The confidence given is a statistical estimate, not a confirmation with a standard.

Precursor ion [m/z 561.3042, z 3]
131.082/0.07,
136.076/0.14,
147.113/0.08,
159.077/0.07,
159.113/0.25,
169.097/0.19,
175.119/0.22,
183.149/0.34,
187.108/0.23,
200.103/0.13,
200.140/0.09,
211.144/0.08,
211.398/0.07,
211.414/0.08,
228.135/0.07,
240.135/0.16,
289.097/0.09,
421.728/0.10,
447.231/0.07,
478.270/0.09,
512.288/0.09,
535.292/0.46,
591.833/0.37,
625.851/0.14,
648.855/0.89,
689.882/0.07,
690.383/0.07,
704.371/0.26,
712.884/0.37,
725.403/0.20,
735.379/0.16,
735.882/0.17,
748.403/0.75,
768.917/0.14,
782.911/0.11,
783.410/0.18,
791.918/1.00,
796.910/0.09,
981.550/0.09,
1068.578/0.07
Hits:
1) VSAQNINIEAS[+27.9949]VPRR: 80%
Assigned peaks: 131.082 [internal-SA-CO] | 159.077 [internal-SA] | 159.113 [a2+] | 169.097 [b2-H2O+] | 175.119 [y1+] | 187.108 [b2+] | 200.103 [internal-AQ] | 200.140 [internal-NI-CO] | 228.135 [internal-NI] | 240.135 [b3-H2O+] | 421.728 [y7++] | 478.270 [y8++] | 535.292 [y9++] | 591.833 [y10++] | 648.855 [y11++] | 704.371 [y12-NH3++] | 712.884 [y12++] | 748.403 [y13++] | 782.911 [y14-H2O++] | 783.410 [y14-NH3++] | 791.918 [y14++]

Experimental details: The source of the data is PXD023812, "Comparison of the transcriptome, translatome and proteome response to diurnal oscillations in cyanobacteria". Organism(s): Synechocystis sp. PCC 6803 substr. GT-I. Conditions of this sample: strain: PCC 6803 substrain GT-I; material: cells; medium: BG-11; setting: turbidostat photobioreactor, artificial day-night light regime, 7% CO2. Digested with trypsin. How were the spectra acquired? On Q Exactive HF, using HCD.